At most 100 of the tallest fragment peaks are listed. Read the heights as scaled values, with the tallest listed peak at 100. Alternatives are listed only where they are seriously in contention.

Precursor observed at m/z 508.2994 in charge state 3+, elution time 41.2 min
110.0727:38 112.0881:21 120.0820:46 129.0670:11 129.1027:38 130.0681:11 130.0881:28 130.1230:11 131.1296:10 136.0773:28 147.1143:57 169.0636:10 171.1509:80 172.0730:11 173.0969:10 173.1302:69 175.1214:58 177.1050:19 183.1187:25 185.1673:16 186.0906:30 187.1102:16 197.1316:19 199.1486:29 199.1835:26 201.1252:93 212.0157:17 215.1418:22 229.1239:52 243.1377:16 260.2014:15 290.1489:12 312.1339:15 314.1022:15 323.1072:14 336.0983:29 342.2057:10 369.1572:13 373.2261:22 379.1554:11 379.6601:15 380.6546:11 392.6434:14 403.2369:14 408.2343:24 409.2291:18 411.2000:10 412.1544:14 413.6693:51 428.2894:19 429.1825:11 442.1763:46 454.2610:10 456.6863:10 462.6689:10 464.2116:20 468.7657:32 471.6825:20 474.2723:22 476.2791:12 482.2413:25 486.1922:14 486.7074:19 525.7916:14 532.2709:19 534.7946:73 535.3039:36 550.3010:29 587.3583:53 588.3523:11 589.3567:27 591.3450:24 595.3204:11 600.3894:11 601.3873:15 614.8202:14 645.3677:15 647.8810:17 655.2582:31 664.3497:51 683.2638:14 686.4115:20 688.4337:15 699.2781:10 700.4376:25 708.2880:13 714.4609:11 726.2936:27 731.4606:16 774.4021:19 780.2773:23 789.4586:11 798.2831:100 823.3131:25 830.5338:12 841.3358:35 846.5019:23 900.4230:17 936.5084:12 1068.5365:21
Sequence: EVLIGSSHILTPTR
Posterior probability: 0.99
Modifications: none; Elemental formula: C67H115N19O21; Matched intensity: 26%; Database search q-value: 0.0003; Source protein: Syntaxin-binding protein 2 (STXBP2, Q15833); Species: Homo sapiens; Neutral mass: 1521.876 Da; Peptide ends: one end was not made by the enzyme
Peak annotations:
175.1214 → y1
373.2261 → y3
187.1102 → y3++
474.2723 → y4
587.3583 → y5
700.4376 → y6
534.7946 → y10++
591.3450 → y11++
647.8810 → y12++
342.2057 → b3
936.5084 → b9
468.7657 → b9++
229.1239 → y4-NH3++
454.2610 → y8-NH3++
525.7916 → y10-H2O++
201.1252 → a2
312.1339 → internal-SSH
369.1572 → internal-GSSH
110.0727 → immonium H
112.0881 → immonium R-NH3

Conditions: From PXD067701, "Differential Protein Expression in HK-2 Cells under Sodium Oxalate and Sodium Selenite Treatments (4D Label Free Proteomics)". The sample derives from Homo sapiens. The sample: strain: HK-2; material: cells. Protease used: trypsin. Instrument: Q Exactive; fragmentation: HCD.